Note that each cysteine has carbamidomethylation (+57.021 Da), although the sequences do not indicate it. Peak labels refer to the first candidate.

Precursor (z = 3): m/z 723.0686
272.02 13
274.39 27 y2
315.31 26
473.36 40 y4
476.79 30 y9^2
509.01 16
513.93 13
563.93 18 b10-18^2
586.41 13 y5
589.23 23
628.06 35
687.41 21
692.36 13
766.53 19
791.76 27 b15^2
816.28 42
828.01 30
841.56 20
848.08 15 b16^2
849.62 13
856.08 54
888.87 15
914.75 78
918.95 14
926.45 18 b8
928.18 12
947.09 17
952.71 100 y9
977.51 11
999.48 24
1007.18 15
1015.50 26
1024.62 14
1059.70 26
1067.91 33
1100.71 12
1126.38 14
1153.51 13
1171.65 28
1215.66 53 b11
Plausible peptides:
* [Carbamyl]-LALQQDLTSMAPGLVIQAVR (0.35)
* anything else (0.65)
Measured neutral mass: 2166.184 Da

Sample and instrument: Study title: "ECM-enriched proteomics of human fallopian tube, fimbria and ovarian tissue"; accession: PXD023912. The sample was obtained from Homo sapiens. Conditions of this sample: material: ovary; clinical group: healthy; extract: ECM-enriched fraction. The proteins had been digested by trypsin. Instrument | Q Exactive. Fragment masses are of low resolution, good to about 0.5 m/z.